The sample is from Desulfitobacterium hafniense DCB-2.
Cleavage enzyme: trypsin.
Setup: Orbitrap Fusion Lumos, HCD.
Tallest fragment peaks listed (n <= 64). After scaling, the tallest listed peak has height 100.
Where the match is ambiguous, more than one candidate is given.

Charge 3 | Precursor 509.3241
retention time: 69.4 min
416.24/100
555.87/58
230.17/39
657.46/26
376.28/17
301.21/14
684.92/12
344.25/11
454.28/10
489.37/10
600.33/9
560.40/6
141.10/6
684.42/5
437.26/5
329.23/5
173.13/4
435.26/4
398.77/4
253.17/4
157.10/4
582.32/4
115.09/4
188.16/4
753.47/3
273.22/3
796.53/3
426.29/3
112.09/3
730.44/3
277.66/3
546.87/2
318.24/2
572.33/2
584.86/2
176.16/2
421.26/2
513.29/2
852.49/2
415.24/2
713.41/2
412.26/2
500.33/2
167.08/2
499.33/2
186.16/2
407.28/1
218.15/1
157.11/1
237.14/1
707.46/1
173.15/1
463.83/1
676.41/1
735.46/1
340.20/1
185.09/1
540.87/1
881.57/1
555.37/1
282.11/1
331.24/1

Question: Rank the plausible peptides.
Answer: [+229.1629]-ADPSLRPALK[+229.1629]
Probability correct: 99%

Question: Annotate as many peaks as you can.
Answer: 416.24: b2, 555.87: y8^2, 230.17: tag ion, 657.46: y4, 376.28: y1, 301.21: b1, 454.28: int. PSLR, 489.37: y2, 600.33: b4, 560.40: y3, 329.23: y4^2, 435.26: b6^2, 398.77: y5-17^2, 157.10: int. PS-28, 582.32: b4-18, 273.22: a1, 796.53: y5-17, 112.09: immonium R-17, 546.87: y8-18^2, 572.33: a4, 513.29: b3, 852.49: b6-17, 713.41: b5, 167.08: int. PS-18, 407.28: y5^2, 463.83: y6^2, 185.09: int. PS

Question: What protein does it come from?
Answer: Small ribosomal subunit protein uS9 (rpsI, B8FW05), residues 91 to 100.